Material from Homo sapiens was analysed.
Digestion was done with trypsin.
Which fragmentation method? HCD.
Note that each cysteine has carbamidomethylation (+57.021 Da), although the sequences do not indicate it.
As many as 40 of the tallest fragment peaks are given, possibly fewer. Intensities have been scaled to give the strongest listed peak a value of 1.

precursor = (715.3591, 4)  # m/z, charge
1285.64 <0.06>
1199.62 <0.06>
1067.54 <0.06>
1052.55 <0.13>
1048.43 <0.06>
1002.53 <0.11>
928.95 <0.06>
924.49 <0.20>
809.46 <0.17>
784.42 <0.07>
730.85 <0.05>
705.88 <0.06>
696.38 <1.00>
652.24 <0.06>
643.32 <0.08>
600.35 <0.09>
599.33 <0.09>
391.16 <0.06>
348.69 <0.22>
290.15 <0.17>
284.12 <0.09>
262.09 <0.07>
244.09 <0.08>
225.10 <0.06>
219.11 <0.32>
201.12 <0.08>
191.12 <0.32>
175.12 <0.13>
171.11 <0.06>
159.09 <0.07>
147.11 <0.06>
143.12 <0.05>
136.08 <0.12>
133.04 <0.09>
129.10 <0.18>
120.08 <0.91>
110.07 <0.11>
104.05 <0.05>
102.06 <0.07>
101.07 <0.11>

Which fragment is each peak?
101.07	immonium Q
102.06	immonium E
110.07	immonium H
120.08	immonium F
133.04	immonium C(cam)
175.12	y1
191.12	a2
219.11	b2
244.09	internal QD
262.09	internal CT
284.12	internal PGE
290.15	b3
348.69	y6++
391.16	internal FQD
599.33	y5
643.32	b12++
696.38	y6
730.85	y12++
809.46	y7
924.49	y8
928.95	y16++
1002.53	b9
1052.55	y9
1199.62	y10
1285.64	b12

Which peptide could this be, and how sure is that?
#1 FAALQKLDDPGEICTFQDIPSTHVR [0.99]

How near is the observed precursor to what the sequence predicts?
Compared with the calculated m/z (715.3590), the error amounts to +0.1 ppm.

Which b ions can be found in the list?
b2, b3, b9 and b12.

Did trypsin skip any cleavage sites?
1; cleavage was missed after K6.

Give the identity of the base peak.
m/z 696.38: y6, the last 6 residues (PSTHVR), charge 1+.